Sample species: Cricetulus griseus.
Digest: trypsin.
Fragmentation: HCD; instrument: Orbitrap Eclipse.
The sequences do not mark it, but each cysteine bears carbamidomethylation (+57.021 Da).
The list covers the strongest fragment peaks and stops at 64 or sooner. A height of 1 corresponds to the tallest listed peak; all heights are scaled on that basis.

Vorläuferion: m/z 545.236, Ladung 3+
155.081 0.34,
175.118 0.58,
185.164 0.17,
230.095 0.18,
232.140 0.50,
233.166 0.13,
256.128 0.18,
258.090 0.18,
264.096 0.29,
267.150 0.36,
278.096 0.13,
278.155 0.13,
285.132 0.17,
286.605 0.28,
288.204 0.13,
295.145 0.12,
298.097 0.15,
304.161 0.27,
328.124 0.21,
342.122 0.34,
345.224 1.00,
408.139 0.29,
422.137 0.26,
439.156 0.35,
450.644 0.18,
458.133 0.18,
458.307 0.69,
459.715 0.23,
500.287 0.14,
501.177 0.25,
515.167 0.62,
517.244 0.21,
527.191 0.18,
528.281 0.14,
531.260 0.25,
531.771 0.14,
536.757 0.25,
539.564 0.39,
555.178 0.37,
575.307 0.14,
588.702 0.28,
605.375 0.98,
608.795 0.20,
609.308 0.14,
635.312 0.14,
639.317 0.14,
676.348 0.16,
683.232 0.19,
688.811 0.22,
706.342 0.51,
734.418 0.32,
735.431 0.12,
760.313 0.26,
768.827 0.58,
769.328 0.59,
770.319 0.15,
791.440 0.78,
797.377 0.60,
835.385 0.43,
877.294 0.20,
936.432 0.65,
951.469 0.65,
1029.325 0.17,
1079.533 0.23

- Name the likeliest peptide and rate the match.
  PCCHQCGEFIIGR
Confidence: 99%
Other candidates: n/a

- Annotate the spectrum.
  m/z 175.118: y1
m/z 230.095: a2
m/z 232.140: y2
m/z 258.090: b2
m/z 278.096: b4^2
m/z 298.097: internal CH
m/z 342.122: b5^2
m/z 345.224: y3
m/z 422.137: b6^2
m/z 450.644: b7^2
m/z 458.307: y4
m/z 515.167: b8^2
m/z 531.260: y9-H2O^2
m/z 539.564: p-NH3^3
m/z 555.178: b4
m/z 588.702: b9^2
m/z 605.375: y5
m/z 608.795: y10^2
m/z 683.232: b5
m/z 688.811: y11^2
m/z 734.418: y6
m/z 760.313: y12-NH3^2
m/z 768.827: y12^2
m/z 769.328: y12^2 isotope
m/z 791.440: y7
m/z 951.469: y8
m/z 1029.325: b8
m/z 1079.533: y9

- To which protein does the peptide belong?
  LIM and senescent cell antigen-like-containing domain protein (Lims1, A0A8C2MBA3), residues 131 to 143; the same sequence is also encoded elsewhere (other genes: 1).